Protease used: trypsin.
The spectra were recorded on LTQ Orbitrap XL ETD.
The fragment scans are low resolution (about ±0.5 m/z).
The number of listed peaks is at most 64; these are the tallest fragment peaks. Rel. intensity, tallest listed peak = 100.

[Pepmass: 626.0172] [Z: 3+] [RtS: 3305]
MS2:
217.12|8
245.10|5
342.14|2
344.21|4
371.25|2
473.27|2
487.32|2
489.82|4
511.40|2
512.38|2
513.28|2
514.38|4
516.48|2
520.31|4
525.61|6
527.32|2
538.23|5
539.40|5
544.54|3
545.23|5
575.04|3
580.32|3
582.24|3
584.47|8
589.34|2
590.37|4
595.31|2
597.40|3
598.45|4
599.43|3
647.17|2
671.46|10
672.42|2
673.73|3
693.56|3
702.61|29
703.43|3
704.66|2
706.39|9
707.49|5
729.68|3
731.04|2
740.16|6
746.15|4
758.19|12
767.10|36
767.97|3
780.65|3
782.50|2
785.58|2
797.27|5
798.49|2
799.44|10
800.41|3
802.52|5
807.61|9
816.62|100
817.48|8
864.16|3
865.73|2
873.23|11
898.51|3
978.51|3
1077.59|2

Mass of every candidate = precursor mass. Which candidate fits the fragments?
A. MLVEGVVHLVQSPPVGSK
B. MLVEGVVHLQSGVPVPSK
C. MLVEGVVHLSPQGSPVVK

MLVEGVVHLVQSPPVGSK, candidate A.

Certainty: confident
Peak identities: y16^2 = 816.62, y15^2 = 767.10, y14^2 = 702.61, y15-18^2 = 758.19, y17^2 = 873.23, y8 = 799.44, y7 = 671.46, y16-18^2 = 807.61, a2 or y2-17 = 217.12, y6 = 584.47, b2 = 245.10, b3 = 344.21, b9^2 = 489.82, y8 13C = 800.41, y11^2 = 575.04, y9 = 898.51, b9 = 978.51, y7 13C = 672.42, b4 = 473.27, b10 = 1077.59, y5 = 487.32